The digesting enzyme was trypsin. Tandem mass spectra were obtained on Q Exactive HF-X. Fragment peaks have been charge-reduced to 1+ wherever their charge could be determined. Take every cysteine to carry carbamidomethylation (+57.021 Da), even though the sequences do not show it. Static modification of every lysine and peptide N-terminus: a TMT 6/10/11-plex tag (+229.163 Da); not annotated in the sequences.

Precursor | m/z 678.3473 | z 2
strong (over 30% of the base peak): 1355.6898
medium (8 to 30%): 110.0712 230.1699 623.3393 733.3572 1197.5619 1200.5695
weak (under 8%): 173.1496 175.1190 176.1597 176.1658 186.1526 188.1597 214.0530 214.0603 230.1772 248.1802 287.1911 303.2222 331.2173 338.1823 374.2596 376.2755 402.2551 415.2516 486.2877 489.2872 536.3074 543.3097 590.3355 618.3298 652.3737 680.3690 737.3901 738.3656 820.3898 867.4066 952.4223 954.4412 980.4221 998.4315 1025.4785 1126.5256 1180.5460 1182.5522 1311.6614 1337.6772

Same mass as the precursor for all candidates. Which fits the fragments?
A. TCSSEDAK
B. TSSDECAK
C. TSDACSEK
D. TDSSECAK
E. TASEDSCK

E - TASEDSCK. How many b and y ions match? 4 for A, 4 for B, 4 for C, 4 for D and 14 for E.

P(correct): 0.99
Annotated peaks:
230.1699,whole tag
303.2222,a1+
331.2173,b1+
374.2596,a2+
376.2755,y1+
402.2551,b2+
489.2872,b3+
536.3074,y2+
590.3355,a4+
618.3298,b4+
623.3393,y3+
733.3572,b5+
738.3656,y4+
820.3898,b6+
867.4066,y5+
952.4223,a7+
954.4412,y6+
980.4221,b7+
1025.4785,y7+
1355.6898,parent+